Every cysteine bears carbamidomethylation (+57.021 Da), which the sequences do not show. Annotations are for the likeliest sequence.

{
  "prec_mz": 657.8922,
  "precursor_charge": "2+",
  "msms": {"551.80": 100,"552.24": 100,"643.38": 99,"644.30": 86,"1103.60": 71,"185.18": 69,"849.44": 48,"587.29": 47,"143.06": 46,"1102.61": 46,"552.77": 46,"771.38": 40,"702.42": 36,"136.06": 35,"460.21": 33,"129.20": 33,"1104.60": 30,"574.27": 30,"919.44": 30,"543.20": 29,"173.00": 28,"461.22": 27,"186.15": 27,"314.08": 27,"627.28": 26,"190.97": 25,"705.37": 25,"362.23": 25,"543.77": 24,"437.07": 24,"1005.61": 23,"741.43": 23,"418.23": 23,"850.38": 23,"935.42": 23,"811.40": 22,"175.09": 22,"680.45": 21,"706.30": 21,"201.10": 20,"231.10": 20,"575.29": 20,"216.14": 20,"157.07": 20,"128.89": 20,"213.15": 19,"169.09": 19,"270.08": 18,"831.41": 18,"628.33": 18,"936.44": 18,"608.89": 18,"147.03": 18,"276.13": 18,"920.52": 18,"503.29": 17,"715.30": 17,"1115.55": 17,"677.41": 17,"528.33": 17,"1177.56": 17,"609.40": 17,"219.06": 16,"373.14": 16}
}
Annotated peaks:
129.20,y1-18
147.03,y1
185.18,a2
213.15,b2
362.23,y3
460.21,y8(2+)
503.29,y9(2+)
528.33,y5-18
551.80,y10(2+)
643.38,y6
771.38,y7
935.42,b9-18
1005.61,y9
1102.61,y10
Rank 1: VLPSFKPALSQK
Estimated confidence: very high
Alternative assignments: nothing close
PTMs: none
Error: -0.7 ppm
Backbone bonds with an ion: 7 of 11
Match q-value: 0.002
Protein match: NADH:ubiquinone reductase (non-electrogenic) (Tery_2062, Q113M1)
Organism: Trichodesmium erythraeum
Stretches of unproven order: V1-L2, P7-L9, S10-Q11

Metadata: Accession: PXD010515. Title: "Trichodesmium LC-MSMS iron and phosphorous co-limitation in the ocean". Sample from Trichodesmium erythraeum IMS101. Experimental condition: strain: IMS101. Digestion enzyme: trypsin. For these measurements the instrument was Orbitrap Fusion. Fragment tolerance: 0.5 m/z.